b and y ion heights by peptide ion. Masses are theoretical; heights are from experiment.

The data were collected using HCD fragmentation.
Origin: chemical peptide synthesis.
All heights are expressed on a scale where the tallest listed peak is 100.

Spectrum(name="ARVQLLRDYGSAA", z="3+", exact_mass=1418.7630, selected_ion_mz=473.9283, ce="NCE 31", msms=[(681.441,2.00,"b6"),(665.865,48.00,"b12^2"),(630.346,100.00,"b11^2"),(586.830,39.99,"b10^2"),(568.357,4.00,"b5"),(558.320,8.00,"b9^2"),(476.788,25.00,"b8^2"),(455.272,5.00,"b4"),(419.275,3.00,"b7^2"),(327.214,1.00,"b3"),(228.146,3.00,"b2"),(161.092,18.01,"y2")])

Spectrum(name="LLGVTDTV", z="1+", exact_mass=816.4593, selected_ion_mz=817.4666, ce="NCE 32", msms=[(704.383,3.00,"y7"),(700.388,5.00,"b7"),(599.340,8.00,"b6"),(591.298,3.00,"y6"),(534.277,2.00,"y5"),(484.313,9.00,"b5"),(435.209,11.00,"y4"),(383.265,16.00,"b4"),(334.161,5.00,"y3"),(284.197,100.00,"b3"),(227.175,50.98,"b2"),(219.134,29.00,"y2")])

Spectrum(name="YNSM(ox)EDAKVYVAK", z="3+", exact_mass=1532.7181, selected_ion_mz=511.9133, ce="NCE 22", msms=[(756.250,6.00,"b6"),(685.835,56.98,"y12^2"),(628.813,100.00,"y11^2"),(585.297,6.00,"y10^2"),(579.350,5.00,"y5"),(511.779,46.00,"y9^2"),(480.282,3.00,"y4"),(447.258,2.00,"y8^2"),(389.745,28.00,"y7^2"),(365.146,1.00,"b3"),(354.226,1.00,"y6^2"),(278.114,21.00,"b2"),(218.150,2.00,"y2"),(147.113,3.00,"y1")])

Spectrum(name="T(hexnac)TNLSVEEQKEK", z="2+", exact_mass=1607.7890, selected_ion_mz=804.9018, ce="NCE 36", msms=[(1203.622,26.00,"y10"),(1089.579,25.00,"y9"),(976.495,100.00,"y8"),(889.463,37.01,"y7"),(790.394,52.98,"y6"),(661.352,40.99,"y5"),(652.838,7.00,"y11^2"),(602.314,12.00,"y10^2"),(532.309,28.00,"y4"),(488.751,4.00,"y8^2"),(404.250,22.00,"y3"),(276.155,7.00,"y2"),(147.113,5.00,"y1")])

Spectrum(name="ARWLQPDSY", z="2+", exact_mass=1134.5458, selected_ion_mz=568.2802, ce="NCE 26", msms=[(954.479,13.00,"b8"),(867.447,18.01,"b7"),(655.367,100.00,"b5"),(609.251,2.00,"y5"),(527.309,13.00,"b4"),(481.193,48.00,"y4"),(477.743,6.00,"b8^2"),(384.140,1.00,"y3"),(328.187,2.00,"b5^2"),(269.113,14.00,"y2"),(228.146,2.00,"b2"),(182.081,13.00,"y1")])

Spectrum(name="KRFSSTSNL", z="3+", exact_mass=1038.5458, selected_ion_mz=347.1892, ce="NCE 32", msms=[(794.416,18.01,"b7"),(707.383,18.99,"b6"),(606.336,46.00,"b5"),(519.304,41.99,"b4"),(454.733,38.99,"b8^2"),(354.195,21.00,"b6^2"),(303.672,41.99,"b5^2"),(285.203,21.00,"b2"),(260.156,28.00,"b4^2"),(132.102,100.00,"y1")])

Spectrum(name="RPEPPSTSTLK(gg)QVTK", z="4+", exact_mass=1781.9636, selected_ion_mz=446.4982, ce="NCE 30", msms=[(1206.669,4.00,"y10"),(1119.637,3.00,"y9"),(1018.589,6.00,"y8"),(931.557,7.00,"y7"),(830.509,8.00,"y6"),(717.425,18.99,"y5"),(700.891,3.00,"y12^2"),(664.341,5.00,"b6"),(652.364,18.01,"y11^2"),(603.838,3.00,"y10^2"),(577.309,10.00,"b5"),(560.322,5.00,"y9^2"),(546.293,3.00,"b14^3"),(509.798,5.00,"y8^2"),(480.257,30.00,"b4"),(475.287,15.00,"y4"),(466.282,4.00,"y7^2"),(415.758,3.00,"y6^2"),(383.204,100.00,"b3"),(347.229,11.00,"y3"),(254.161,49.00,"b2"),(248.160,22.00,"y2"),(240.632,4.00,"b4^2"),(147.113,28.00,"y1")])

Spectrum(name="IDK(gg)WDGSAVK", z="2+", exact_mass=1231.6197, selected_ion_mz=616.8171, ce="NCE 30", msms=[(1119.543,45.00,"y9"),(1086.521,6.00,"b9"),(1004.516,24.00,"y8"),(987.453,8.00,"b8"),(916.416,3.00,"b7"),(772.362,6.00,"b5"),(762.378,100.00,"y7"),(657.336,7.00,"b4"),(576.299,54.00,"y6"),(560.275,52.98,"y9^2"),(502.762,64.99,"y8^2"),(471.256,27.00,"b3"),(461.272,33.01,"y5"),(404.250,3.00,"y4"),(317.218,6.00,"y3"),(246.181,11.00,"y2"),(229.118,11.00,"b2"),(147.113,28.00,"y1")])

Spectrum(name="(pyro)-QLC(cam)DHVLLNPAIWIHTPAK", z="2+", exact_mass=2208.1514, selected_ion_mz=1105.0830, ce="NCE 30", msms=[(1894.963,5.00,"b16"),(1793.916,5.00,"b15"),(1656.857,14.00,"b14"),(1572.926,11.00,"y14"),(1543.773,11.00,"b13"),(1473.858,42.99,"y13"),(1360.774,29.00,"y12"),(1357.693,24.00,"b12"),(1247.690,48.00,"y11"),(1244.609,12.00,"b11"),(1173.572,3.00,"b10"),(1133.647,66.99,"y10"),(1076.519,74.02,"b9"),(1036.594,4.00,"y9"),(1032.030,9.00,"b18^2"),(993.025,3.00,"y17^2"),(965.557,7.00,"y8"),(962.476,58.01,"b8"),(947.985,34.01,"b16^2"),(913.010,3.00,"y16^2"),(897.461,20.00,"b15^2"),(855.496,22.00,"y15^2"),(852.473,30.00,"y7"),(849.392,77.00,"b7"),(772.390,5.00,"b13^2"),(737.432,2.00,"y13^2"),(736.308,100.00,"b6"),(679.350,5.00,"b12^2"),(666.393,16.00,"y6"),(637.240,97.02,"b5"),(622.808,6.00,"b11^2"),(587.290,4.00,"b10^2"),(553.309,35.01,"y5"),(416.250,31.01,"y4"),(315.203,64.99,"y3"),(218.150,3.00,"y2"),(147.113,6.00,"y1")])

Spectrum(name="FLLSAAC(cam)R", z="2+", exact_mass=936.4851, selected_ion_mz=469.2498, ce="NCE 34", msms=[(790.424,11.00,"y7"),(677.340,100.00,"y6"),(564.256,68.02,"y5"),(477.224,17.00,"y4"),(406.187,7.00,"y3"),(335.150,2.00,"y2"),(261.160,29.00,"b2"),(175.119,8.00,"y1")])